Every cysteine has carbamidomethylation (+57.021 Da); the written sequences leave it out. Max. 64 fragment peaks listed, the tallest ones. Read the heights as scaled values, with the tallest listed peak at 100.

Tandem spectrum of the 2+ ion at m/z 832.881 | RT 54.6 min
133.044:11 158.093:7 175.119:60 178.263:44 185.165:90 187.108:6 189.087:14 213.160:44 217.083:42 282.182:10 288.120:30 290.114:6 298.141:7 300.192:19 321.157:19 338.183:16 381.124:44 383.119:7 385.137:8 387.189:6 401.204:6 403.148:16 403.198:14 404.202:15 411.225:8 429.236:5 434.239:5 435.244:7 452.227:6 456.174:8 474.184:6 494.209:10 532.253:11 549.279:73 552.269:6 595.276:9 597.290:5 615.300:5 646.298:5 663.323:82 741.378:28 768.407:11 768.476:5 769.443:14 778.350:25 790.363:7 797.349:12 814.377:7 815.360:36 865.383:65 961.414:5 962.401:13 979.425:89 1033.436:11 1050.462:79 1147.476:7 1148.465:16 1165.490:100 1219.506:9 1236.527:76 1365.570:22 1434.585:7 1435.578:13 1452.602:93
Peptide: LVSEADANSDNPNYR
Chance of being right: 0.99
PTMs: none
Calculated mass: 1663.7438 Da
Share of listed intensity explained: 78%
Bond coverage: 13 of 14
Organism: Rhizobium etli
Measured neutral mass: 1663.747 Da
Order not fixed by the main ion series: L1-V2
Interpreted peaks: 175.119: y1 +R, 338.183: y2 +Y, 452.227: y3 +N, 549.279: y4 +P, 663.323: y5 +N, 778.350: y6 +D, 865.383: y7 +S, 979.425: y8 +N, 1050.462: y9 +A, 1165.490: y10 +D, 1236.527: y11 +A, 1365.570: y12 +E, 1452.602: y13 +S, 213.160: b2 +LV, 300.192: b3 +S, 429.236: b4 +E, 615.300: b6 +AD, 158.093: y1-NH3, 321.157: y2-NH3, 532.253: y4-NH3, 646.298: y5-NH3, 961.414: y8-H2O, 962.401: y8-NH3, 1033.436: y9-NH3, 1147.476: y10-H2O, 1148.465: y10-NH3, 1219.506: y11-NH3, 1434.585: y13-H2O, 1435.578: y13-NH3, 282.182: b3-H2O, 411.225: b4-H2O, 597.290: b6-H2O, 185.165: a2, 187.108: internal VS, 189.087: internal SE-CO, 217.083: internal SE, 288.120: internal SEA, 387.189: internal VSEA, 403.148: internal SEAD

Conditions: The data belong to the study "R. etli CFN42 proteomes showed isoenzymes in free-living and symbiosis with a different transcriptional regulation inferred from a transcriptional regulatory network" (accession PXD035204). In terms of species, the sample is from Rhizobium etli CFN 42. The sample: strain: CFN42; material: free-living cells; setting: free-living culture; time: 6 h growth; medium: minimal medium with ammonium chloride and succinate. The digesting enzyme was trypsin. Run on LTQ, fragmented with HCD.